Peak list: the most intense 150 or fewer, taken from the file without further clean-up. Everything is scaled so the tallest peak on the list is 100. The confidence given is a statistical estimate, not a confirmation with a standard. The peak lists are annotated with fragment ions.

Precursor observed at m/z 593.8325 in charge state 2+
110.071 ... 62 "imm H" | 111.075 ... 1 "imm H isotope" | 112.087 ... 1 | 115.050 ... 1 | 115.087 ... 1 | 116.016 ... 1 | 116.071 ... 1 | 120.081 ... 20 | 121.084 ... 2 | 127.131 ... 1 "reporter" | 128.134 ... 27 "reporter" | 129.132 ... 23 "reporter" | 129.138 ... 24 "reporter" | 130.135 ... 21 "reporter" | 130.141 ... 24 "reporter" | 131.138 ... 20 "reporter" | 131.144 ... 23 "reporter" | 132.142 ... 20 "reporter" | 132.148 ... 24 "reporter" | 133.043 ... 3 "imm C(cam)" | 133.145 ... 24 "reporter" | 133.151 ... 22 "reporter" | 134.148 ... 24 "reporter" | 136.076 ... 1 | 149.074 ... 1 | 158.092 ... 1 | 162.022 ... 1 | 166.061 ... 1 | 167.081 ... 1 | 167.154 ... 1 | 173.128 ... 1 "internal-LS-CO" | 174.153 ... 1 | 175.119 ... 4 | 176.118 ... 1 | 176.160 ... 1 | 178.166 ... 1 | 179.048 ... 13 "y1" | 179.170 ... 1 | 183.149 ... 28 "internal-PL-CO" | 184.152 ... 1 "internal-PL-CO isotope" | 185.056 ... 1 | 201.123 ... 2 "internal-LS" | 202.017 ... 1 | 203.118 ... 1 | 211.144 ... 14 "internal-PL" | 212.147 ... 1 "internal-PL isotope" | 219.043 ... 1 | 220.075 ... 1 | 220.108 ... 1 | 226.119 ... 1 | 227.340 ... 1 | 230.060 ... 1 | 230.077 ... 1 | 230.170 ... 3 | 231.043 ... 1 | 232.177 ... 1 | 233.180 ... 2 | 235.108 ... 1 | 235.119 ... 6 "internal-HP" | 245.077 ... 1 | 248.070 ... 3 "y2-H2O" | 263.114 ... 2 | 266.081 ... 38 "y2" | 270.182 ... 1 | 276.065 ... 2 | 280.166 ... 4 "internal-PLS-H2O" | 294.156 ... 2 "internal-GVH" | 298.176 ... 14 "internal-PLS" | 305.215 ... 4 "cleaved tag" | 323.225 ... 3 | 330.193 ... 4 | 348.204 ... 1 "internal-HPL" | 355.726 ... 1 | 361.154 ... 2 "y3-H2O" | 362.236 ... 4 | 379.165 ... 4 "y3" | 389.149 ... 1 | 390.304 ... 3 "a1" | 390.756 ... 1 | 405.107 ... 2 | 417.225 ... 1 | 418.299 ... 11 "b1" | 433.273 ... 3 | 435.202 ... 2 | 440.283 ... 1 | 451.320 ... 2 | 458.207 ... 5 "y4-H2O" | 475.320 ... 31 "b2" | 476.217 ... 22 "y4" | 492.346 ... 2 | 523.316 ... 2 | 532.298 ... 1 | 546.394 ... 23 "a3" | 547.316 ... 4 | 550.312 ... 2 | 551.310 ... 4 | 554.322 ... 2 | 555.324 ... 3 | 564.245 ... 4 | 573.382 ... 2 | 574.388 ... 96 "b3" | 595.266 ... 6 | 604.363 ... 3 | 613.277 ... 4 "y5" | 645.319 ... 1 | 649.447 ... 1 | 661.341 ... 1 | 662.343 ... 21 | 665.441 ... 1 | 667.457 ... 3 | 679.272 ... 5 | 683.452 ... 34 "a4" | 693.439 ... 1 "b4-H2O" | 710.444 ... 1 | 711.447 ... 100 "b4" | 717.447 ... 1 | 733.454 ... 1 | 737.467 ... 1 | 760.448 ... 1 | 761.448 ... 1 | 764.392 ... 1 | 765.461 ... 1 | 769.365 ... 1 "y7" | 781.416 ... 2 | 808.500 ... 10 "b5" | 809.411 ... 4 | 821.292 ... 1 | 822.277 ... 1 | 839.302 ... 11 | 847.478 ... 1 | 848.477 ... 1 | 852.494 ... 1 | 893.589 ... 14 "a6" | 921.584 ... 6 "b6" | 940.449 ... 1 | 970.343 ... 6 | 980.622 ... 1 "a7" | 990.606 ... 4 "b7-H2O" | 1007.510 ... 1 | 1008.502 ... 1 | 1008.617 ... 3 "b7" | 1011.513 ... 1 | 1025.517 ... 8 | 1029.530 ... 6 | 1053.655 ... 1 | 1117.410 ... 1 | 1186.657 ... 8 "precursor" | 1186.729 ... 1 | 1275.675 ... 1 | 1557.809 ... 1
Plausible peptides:
- [TMTpro]-LGVHPLSC[Carbamidomethyl] (prob. 99%)
Modified residues: a TMTpro tag on the N-terminus and carbamidomethylation on C8
Calculated monoisotopic mass: 1185.6501 Da
Bond coverage: 7 of 7
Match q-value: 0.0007
Measured neutral mass: 1185.650 Da
Peptide ends: one end was not made by the enzyme
Residues the ladder does not order: none

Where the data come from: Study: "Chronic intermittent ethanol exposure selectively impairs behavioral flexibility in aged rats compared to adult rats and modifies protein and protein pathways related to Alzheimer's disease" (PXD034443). Organism: Rattus norvegicus. Sample conditions: material: hippocampus; time: aged (70 weeks old at start); tmt mix: ethanol gavage and water gavage rats; fraction: 8. The digestion used trypsin. The experiment used Q Exactive HF as its mass spectrometer.